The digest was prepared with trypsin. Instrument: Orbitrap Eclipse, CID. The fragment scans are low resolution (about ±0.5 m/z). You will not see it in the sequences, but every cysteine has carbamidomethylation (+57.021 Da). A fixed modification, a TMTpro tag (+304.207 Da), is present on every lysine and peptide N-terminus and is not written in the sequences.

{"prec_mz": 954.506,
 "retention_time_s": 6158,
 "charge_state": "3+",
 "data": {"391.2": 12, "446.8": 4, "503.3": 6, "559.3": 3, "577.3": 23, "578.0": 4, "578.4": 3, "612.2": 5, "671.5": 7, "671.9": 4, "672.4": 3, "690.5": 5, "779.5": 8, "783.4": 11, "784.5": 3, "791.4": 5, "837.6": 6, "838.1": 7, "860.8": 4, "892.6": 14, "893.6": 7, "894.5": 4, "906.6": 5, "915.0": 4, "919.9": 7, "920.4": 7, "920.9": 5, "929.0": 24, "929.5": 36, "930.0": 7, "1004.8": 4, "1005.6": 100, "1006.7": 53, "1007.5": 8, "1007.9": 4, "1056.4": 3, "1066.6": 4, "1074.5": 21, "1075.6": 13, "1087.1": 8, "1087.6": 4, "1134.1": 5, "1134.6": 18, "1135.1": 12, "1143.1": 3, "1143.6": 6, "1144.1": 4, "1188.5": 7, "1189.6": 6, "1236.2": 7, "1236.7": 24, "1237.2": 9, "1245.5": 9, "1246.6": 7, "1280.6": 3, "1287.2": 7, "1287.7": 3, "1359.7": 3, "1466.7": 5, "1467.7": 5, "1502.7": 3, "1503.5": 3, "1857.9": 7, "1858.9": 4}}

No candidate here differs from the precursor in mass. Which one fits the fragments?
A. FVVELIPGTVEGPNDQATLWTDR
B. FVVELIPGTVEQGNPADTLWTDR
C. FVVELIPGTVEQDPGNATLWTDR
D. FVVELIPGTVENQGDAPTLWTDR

FVVELIPGTVEQGNPADTLWTDR, labeled B.

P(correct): 0.99
Labelled peaks: y3+ 391.2 | y4+ 577.3 | y5+ 690.5 | y6+ 791.4 | y7+ 906.6 | y9+ 1074.5 | y10+ 1188.5 | y11+ 1245.5 | y13+ 1502.7 | y17++ 929.0 | b4+ 779.5 | b5+ 892.6 | b6+ 1005.6 | b10+ 1359.7 | b13++ 837.6 | b18++ 1087.1 | b19++ 1143.1 | b20++ 1236.7 | y4-H2O+ 559.3 | y9-H2O+ 1056.4 | y17-H2O++ 919.9 | b19-H2O++ 1134.1 | b5+ M+1 893.6 | b6+ M+1 1006.7 | y9+ M+1 1075.6 | y10+ M+1 1189.6 | y11+ M+1 1246.6 | y13+ M+1 1503.5